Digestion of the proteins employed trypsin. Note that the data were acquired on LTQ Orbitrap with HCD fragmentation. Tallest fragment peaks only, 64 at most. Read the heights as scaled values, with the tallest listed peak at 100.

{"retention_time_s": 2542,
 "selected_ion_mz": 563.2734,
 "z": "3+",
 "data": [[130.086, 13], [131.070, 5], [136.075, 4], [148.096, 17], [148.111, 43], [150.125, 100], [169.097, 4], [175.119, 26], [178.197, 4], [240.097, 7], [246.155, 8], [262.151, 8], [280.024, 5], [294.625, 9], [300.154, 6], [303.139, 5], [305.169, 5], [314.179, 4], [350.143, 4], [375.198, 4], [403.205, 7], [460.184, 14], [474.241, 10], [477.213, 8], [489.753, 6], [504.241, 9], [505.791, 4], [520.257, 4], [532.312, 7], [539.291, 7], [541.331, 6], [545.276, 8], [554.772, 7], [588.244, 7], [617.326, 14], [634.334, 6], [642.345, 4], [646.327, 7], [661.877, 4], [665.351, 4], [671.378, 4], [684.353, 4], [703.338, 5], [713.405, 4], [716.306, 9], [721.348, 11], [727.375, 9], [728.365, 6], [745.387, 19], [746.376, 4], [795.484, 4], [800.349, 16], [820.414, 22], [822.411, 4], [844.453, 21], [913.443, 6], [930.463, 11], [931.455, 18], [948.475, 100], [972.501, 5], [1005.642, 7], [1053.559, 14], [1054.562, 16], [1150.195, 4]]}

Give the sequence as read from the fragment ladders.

The precursor, m/z 563.2734 with charge state 3+, has neutral mass 1686.798 Da.

From a start of water plus a proton (19.018), the y ions read from the C-terminal end:
y1 175.119: +156.101 = R
y2 246.155: +71.036 = A
y3 375.198: +129.043 = E
y4 504.241: +129.043 = E
y5 617.326: +113.085 = L/I
y6 745.387: +128.061 = Q
y7 844.453: +99.066 = V
y8 972.501: +128.048 = Q
Gap between the last y ion and the whole peptide (MH+): 715.30 = an unassigned stretch

In the b series, reading runs from the N-terminus and begins at a proton (1.007):
b 300.154: +299.147 = maybe L/I + W; order not shown
b 460.184: +160.030 = C(+57.02)
b 588.244: +128.060 = Q
b 716.306: +128.062 = Q

What the steps support is (299.147 Da)C(+57.02)QQQVQLEEAR; they leave the rest open. Each L may be isoleucine.

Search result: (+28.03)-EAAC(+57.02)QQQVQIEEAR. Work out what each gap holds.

- (+28.03)-EAA: calculated 299.148, observed 299.147
The whole peptide comes to 1686.800 Da, against 1686.798 measured.

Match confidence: 90%
Annotated peaks: 175.119 y1; 844.453 y7; 745.387 y6; 617.326 y5; 460.184 b4; 130.086 a1; 721.348 y12-H2O^2; 504.241 y4; 716.306 b6; 727.375 y6-H2O; 246.155 y2; 588.244 b5; 728.365 y6-NH3; 300.154 b3; 972.501 y8; 375.198 y3